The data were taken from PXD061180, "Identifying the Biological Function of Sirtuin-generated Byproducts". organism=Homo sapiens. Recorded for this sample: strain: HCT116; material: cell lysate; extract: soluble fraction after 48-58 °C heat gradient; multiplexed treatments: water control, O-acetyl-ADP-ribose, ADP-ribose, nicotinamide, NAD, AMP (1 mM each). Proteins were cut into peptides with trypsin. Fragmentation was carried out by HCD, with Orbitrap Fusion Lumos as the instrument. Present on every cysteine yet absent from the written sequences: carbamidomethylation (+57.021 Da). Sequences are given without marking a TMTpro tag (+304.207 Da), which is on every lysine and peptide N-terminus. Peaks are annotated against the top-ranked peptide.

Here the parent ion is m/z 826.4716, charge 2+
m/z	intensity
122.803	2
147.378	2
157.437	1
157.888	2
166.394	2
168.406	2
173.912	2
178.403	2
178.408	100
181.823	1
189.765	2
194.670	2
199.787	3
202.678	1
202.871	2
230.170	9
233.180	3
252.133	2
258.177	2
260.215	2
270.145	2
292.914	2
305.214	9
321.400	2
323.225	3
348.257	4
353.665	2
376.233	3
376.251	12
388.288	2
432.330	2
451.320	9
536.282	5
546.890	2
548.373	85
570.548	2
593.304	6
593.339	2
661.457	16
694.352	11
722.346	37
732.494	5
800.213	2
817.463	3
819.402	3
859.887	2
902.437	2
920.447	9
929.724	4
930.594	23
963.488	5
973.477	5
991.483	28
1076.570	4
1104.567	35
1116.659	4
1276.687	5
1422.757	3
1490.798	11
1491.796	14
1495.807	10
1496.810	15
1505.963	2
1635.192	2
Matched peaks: y1 +K at 451.320, y2 +P at 548.373, y3 +L at 661.457, y4 +A at 732.494, y6 +PT at 930.594, y8 +GE at 1116.659, y9 +C at 1276.687, b1 +A at 376.251, b2 +C at 536.282, b3 +G at 593.304, b4 +E at 722.346, b5 +P at 819.402, b6 +T at 920.447, b7 +A at 991.483, b8 +L at 1104.567, b6-H2O at 902.437, b7-H2O at 973.477, a1 at 348.257, a4 at 694.352, a7 at 963.488, a8 at 1076.570, precursor-H2O(2+) at 817.463, PTA-H2O internal at 252.133, PTA internal at 270.145, tag ion at 305.214
Peptide: ACGEPTALPK [very high, 99%]
Modifications: only the fixed ones; Elemental formula: C60[13C]14H124N14[15N]4O21S; Theoretical neutral mass: 1650.9260 Da; Intensity explained: 59%; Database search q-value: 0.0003; Organism: Homo sapiens; Neutral mass: 1650.929 Da; Residues the ladder does not order: none